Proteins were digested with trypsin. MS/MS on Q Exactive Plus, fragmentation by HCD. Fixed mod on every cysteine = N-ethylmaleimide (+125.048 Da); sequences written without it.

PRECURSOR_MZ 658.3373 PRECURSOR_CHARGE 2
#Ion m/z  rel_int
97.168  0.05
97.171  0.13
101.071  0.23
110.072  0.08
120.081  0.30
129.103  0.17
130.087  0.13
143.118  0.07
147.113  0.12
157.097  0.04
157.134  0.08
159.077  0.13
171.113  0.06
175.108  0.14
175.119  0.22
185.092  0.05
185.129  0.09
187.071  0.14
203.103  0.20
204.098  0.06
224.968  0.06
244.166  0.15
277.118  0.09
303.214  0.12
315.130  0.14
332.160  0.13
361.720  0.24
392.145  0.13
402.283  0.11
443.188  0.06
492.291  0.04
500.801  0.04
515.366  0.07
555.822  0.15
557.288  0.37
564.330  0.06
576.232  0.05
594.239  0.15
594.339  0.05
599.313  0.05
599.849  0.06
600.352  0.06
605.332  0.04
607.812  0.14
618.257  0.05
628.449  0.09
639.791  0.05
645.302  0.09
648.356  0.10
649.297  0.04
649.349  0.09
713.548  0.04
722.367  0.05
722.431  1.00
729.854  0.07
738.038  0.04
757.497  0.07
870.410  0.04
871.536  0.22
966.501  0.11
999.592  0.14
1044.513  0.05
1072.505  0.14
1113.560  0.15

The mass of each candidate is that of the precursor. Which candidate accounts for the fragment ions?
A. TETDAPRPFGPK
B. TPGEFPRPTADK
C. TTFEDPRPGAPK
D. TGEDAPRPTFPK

Option C.

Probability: 99%
Peak identities: 120.08 immonium F | 129.10 y1-H2O | 130.09 y1-NH3 | 147.11 y1 | 175.11 a2 | 185.09 b2-H2O | 203.10 b2 | 244.17 y2 | 277.12 internal-FE | 332.16 b3-H2O | 361.72 y7(2+) | 392.15 internal-FED | 557.29 y10(2+) | 576.23 b5-H2O | 594.24 b5 | 607.81 y11(2+) | 722.43 y7 | 966.50 y9 | 1044.51 a10 | 1072.51 b10 | 1113.56 y10